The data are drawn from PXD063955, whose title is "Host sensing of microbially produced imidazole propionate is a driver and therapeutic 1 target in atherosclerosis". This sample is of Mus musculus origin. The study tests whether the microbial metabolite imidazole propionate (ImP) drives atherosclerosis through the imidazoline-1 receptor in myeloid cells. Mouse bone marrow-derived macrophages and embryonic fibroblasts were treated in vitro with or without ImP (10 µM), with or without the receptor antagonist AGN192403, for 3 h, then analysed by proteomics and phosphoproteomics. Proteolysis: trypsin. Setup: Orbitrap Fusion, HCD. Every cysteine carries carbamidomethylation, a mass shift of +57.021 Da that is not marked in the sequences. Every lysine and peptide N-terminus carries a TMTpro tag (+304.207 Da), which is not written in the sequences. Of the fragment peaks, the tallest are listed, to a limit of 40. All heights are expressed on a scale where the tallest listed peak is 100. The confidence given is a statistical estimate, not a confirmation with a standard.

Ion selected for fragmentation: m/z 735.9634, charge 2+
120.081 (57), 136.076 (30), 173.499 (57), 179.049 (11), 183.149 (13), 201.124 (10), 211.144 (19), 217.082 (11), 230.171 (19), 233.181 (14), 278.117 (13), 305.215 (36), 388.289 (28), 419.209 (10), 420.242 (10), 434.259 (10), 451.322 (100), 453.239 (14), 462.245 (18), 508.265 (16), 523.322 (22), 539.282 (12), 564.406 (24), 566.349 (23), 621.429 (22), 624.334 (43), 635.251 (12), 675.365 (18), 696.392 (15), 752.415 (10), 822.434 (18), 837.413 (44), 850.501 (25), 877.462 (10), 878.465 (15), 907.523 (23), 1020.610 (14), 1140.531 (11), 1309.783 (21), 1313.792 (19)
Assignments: 451.322 y1 +K | 564.406 y2 +I | 621.429 y3 +G | 624.334 b3 +GFD | 850.501 b5 +IL | 907.523 b6 +G | 1020.610 b7 +I | 120.081 imm(F) | 305.215 tag ion
Shortlist:
* GFDILGIK | 95%
PTMs: only the fixed ones; Molecular formula: C57[13C]14H117N11[15N]4O17; Calculated monoisotopic mass: 1469.9103 Da; Error: +1.3 ppm; Share of listed intensity explained: 38%; Backbone bonds with an ion: 4 of 7; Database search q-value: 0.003; Protein: Arginine--tRNA ligase, cytoplasmic (Rars1, Q9D0I9); Neutral mass: 1469.912 Da